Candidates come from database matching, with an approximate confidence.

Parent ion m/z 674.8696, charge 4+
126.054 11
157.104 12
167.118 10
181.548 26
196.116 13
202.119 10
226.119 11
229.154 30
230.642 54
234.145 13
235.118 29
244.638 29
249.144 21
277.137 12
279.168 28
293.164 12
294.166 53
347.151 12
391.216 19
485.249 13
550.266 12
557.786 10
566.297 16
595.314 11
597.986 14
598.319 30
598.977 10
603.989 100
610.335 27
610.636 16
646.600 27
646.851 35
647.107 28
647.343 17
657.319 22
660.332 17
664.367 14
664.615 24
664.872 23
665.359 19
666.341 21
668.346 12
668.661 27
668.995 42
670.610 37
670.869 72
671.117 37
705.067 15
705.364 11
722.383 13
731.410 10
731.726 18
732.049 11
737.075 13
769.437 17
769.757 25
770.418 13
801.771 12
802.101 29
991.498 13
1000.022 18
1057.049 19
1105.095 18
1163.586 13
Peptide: RHPPPPPFQNQQRPPRRGHRQL
Match probability: 60%
Also possible: none of these (prob. 40%)
Observed mass: 2695.449 Da
Annotated peaks: 196.116 = b3 2+ | 244.638 = b4 2+ | 277.137 = b2-NH3 | 293.164 = b5 2+ | 294.166 = b2 | 391.216 = b3 | 610.335 = y5 | 664.367 = b6-H2O | 665.359 = b6-NH3 | 670.610 = precursor-NH3 4+ | 737.075 = y18 3+ | 801.771 = y20 3+ | 802.101 = y20 3+ 13C | 1105.095 = y18 2+

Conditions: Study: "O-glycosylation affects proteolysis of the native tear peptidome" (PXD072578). Organism: Homo sapiens. Endogenous (native) tear fluid peptides were profiled to characterise circulating O-glycopeptides and how O-glycan proximity affects proteolytic cleavage. Tear fluid from two individual donors and one pooled sample was analysed label-free without enzymatic digestion. The sample: material: tear fluid; extract: endogenous peptides (10 kDa filtrate). Enzyme field: none; sample not digested. Instrument: Orbitrap Eclipse; fragmentation: HCD.